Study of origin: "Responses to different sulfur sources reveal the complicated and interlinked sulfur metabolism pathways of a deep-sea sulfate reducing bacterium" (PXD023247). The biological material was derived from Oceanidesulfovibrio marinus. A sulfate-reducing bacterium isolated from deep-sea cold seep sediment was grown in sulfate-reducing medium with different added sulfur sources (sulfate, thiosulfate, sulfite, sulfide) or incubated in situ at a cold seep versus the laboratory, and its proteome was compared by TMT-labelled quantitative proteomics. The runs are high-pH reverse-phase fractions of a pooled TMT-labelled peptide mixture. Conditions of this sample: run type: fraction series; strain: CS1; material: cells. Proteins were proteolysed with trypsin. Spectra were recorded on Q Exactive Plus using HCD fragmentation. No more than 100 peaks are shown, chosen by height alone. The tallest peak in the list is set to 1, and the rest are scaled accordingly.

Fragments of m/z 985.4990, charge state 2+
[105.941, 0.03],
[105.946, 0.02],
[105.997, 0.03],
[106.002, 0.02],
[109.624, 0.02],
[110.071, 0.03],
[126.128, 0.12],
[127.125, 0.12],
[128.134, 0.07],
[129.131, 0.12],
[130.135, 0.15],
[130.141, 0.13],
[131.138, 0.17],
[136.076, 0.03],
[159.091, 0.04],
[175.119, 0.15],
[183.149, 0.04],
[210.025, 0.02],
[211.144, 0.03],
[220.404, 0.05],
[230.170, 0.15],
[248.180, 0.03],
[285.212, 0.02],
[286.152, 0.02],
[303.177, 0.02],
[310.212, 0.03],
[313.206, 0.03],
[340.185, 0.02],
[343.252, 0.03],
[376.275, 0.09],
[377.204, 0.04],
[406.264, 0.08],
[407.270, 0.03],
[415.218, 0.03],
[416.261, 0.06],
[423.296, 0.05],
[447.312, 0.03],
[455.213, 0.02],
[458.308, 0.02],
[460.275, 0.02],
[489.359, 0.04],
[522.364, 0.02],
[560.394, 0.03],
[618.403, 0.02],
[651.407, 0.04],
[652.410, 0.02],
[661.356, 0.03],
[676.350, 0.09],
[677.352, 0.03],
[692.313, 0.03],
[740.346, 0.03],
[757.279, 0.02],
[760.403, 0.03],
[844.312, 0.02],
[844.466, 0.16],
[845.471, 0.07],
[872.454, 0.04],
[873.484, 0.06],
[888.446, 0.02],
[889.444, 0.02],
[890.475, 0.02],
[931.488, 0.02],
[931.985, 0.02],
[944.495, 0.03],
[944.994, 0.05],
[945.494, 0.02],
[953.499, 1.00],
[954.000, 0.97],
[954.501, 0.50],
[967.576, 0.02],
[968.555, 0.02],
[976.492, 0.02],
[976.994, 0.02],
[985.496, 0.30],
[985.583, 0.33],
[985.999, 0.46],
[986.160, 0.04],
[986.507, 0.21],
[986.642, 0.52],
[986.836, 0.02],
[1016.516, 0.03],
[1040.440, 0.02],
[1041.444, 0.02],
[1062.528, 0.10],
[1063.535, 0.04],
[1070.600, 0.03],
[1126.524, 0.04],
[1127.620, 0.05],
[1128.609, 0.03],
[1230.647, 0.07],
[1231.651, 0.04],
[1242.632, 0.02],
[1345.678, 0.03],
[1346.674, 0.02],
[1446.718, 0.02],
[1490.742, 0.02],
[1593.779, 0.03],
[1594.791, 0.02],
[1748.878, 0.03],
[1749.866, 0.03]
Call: (+229.16)-M(+15.99)FTDTLGDWLELQR
ID confidence: 99%
Close rivals: -
PTMs: a TMT 6/10/11-plex tag on the N-terminus and oxidation on M1
Cleavages seen: 9 of 13
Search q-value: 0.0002
From protein: Uncharacterized protein (DQK91_03445, A0A6P1ZJ60)
Neutral mass: 1968.983 Da
What each peak is: 175.12 (y1); 303.18 (y2); 416.26 (y3); 844.47 (y6); 1016.52 (y8); 1230.65 (y10); 1345.68 (y11); 1446.72 (y12); 1593.78 (y13); 377.20 (b1); 740.35 (b4); 1126.52 (b8); 286.15 (y2-NH3); 460.28 (b2-CH4SO); 676.35 (b4-CH4SO); 890.48 (b6-CH4SO); 1062.53 (b8-CH4SO); 1490.74 (b11-CH4SO); 953.50 (prec-CH4SO^2); 976.49 (prec-H2O^2); 985.50 (prec^2); 159.09 (imm. W); 230.17 (intact tag); 126.13 (reporter); 127.13 (reporter); 128.13 (reporter); 129.13 (reporter); 130.14 (reporter); 130.14 (reporter); 131.14 (reporter); 677.35 (b4-CH4SO 13C); 845.47 (y6 13C); 954.00 (prec-CH4SO^2 13C); 954.50 (prec-CH4SO^2 13C2); 976.99 (prec-H2O^2 13C); 986.00 (prec^2 13C); 986.51 (prec^2 13C2); 1063.54 (b8-CH4SO 13C); 1231.65 (y10 13C); 1346.67 (y11 13C); 1594.79 (y13 13C)